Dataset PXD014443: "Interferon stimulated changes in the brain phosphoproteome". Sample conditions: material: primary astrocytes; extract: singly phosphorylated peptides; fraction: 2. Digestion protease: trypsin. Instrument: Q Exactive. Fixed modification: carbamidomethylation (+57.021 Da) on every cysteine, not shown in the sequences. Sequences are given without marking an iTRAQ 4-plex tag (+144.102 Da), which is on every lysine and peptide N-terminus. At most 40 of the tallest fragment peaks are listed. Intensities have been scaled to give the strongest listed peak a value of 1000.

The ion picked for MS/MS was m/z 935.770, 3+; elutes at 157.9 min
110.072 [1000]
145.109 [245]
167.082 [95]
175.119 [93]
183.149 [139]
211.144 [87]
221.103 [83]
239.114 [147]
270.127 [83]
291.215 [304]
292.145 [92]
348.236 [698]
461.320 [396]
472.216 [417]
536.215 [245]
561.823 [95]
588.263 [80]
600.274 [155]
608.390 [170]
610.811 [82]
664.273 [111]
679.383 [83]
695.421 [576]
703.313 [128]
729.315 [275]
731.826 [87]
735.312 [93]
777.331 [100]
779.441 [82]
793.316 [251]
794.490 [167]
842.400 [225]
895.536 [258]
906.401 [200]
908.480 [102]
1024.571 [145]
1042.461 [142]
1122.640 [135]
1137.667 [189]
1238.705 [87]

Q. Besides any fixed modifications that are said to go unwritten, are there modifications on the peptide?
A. Yes, the following: oxidation on M1 and phosphorylation on S8.

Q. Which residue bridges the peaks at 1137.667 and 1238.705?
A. Measured gap 101.038 versus residue mass 101.048: a match to threonine (T).

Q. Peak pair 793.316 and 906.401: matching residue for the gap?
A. For a gap of 113.085, the match is leucine or isoleucine (L/I), with residue mass 113.084.

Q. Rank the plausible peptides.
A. M(+15.99)EDQELMS(+79.97)PEHTLETVSFLGK
Estimated probability: 98%

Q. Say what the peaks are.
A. 291.215 = y1+, 348.236 = y2+, 461.320 = y3+, 608.390 = y4+, 695.421 = y5+, 794.490 = y6+, 895.536 = y7+, 1024.571 = y8+, 1137.667 = y9+, 1238.705 = y10+, 292.145 = b1+, 536.215 = b3+, 664.273 = b4+, 793.316 = b5+, 906.401 = b6+, 679.383 = y11-H2O++, 472.216 = b3-CH4SO+, 600.274 = b4-CH4SO+, 729.315 = b5-CH4SO+, 842.400 = b6-CH4SO+, 735.312 = b11-H3PO4++, 221.103 = int(HT-H2O), 239.114 = int(HT), 110.072 = imm(H), 145.109 = cleaved tag

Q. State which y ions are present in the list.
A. y1, y2, y3, y4, y5, y6, y7, y8, y9 and y10.

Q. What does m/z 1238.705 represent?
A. The signal at m/z 1238.705 corresponds to y10+, namely the last 10 residues (TLETVSFLGK), charge 1+.

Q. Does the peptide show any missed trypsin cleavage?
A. Zero missed sites.